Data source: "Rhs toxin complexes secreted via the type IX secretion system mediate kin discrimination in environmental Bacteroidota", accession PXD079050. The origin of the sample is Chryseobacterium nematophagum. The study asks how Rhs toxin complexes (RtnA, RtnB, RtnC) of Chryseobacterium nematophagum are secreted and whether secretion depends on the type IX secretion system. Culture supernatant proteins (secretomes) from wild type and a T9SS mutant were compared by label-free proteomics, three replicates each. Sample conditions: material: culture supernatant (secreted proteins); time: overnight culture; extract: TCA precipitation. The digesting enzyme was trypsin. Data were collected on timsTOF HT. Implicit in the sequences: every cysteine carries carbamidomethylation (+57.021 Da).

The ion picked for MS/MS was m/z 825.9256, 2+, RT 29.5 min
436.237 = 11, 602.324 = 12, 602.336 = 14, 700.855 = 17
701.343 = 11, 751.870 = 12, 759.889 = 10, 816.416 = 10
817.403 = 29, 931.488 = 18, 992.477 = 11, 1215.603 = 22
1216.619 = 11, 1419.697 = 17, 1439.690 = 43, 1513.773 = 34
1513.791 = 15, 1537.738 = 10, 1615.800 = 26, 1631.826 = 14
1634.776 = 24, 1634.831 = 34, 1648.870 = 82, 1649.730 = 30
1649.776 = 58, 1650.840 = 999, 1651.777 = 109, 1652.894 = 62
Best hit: HLGQHFLTDENIAR
Confidence: 0.90
PTMs: none
Theoretical neutral mass: 1649.8274 Da
Intensity explained: 66%
Bonds covered: 5 of 13
Protein's organism: Chryseobacterium nematophagum
Neutral mass: 1649.837 Da
Annotation: 436.237 = b4, 602.324 = y5, 700.855 = y12²⁺, 816.416 = b7-NH3, 817.403 = prec-NH3²⁺, 931.488 = y8, 1215.603 = y10, 1513.773 = y13, 1650.840 = prec